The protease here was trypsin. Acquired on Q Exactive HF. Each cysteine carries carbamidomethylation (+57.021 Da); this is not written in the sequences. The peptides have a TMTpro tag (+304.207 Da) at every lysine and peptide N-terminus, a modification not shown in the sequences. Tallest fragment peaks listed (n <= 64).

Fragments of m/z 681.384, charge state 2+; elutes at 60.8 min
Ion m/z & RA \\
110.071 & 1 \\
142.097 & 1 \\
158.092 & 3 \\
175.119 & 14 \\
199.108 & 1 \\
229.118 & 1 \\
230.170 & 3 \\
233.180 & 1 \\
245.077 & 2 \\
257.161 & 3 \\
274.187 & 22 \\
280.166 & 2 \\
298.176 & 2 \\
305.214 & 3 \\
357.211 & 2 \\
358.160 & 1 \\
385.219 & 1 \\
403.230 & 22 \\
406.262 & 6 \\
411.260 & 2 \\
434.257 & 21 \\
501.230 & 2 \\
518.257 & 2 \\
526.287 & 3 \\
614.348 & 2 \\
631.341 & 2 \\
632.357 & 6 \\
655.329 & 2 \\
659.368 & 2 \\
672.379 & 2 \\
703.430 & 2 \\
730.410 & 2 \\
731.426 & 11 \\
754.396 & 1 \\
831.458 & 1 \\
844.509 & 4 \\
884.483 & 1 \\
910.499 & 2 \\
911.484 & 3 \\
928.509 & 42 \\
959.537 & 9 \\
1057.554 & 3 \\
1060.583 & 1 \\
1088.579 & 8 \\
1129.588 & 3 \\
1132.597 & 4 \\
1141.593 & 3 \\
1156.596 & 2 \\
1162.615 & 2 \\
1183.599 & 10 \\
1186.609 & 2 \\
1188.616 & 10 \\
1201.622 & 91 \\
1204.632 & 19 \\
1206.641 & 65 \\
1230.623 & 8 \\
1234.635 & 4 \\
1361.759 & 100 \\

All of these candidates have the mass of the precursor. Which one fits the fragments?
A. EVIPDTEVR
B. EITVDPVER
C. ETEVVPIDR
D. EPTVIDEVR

Option D: EPTVIDEVR. In terms of matched b and y ions, the counts are 7 for A, 5 for B, 5 for C and 14 for D.

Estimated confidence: 0.99
Fragment matches: 158.092 y1-NH3; 175.119 y1; 257.161 y2-NH3; 274.187 y2; 280.166 int. PTV-H2O; 298.176 int. PTV; 305.214 whole tag; 358.160 int. IDE; 385.219 y3-H2O; 403.230 y3; 406.262 a1; 411.260 int. PTVI; 434.257 b1; 501.230 y4-NH3; 518.257 y4; 526.287 int. PTVID; 614.348 b3-H2O; 631.341 y5; 632.357 b3; 655.329 int. PTVIDE; 672.379 precursor-H2O(2+); 703.430 a4; 730.410 y6; 731.426 b4; 831.458 y7; 844.509 b5; 910.499 y8-H2O; 911.484 y8-NH3; 928.509 y8; 959.537 b6; 1060.583 a7; 1088.579 b7; 1361.759 precursor